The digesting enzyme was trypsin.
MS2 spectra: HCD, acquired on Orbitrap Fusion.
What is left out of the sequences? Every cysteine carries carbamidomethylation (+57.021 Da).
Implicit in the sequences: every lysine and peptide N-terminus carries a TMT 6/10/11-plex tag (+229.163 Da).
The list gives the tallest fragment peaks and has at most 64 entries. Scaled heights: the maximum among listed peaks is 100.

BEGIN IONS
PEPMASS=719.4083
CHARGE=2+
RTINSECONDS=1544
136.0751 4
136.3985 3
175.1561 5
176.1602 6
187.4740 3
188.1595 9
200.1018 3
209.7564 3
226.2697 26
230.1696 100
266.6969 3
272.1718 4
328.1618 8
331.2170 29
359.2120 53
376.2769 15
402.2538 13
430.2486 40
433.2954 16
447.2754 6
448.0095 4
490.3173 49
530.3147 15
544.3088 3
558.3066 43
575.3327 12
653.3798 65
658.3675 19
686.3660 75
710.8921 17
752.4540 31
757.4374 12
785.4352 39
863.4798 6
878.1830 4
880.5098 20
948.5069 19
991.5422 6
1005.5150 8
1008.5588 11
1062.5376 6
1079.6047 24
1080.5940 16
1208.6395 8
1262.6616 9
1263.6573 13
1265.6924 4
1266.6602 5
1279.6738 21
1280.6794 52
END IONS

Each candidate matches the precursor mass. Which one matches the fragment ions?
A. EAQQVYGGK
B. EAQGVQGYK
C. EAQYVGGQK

(A)
The b and y ions that match come to 16 for A, 8 for B and 8 for C.

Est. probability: 0.99
Annotation:
y1 376.2769
y2 433.2954
y3 490.3173
y4 653.3798
y5 752.4540
y6 880.5098
y7 1008.5588
y8 1079.6047
b1 359.2120
b2 430.2486
b3 558.3066
b4 686.3660
b5 785.4352
b6 948.5069
b7 1005.5150
b8 1062.5376
y6-NH3 863.4798
y7-NH3 991.5422
a1 331.2170
a2 402.2538
a3 530.3147
a4 658.3675
a5 757.4374
p-NH3^2+ 710.8921
internal AQ 200.1018
internal AQQ 328.1618
Imm-Y 136.0751
whole tag 230.1696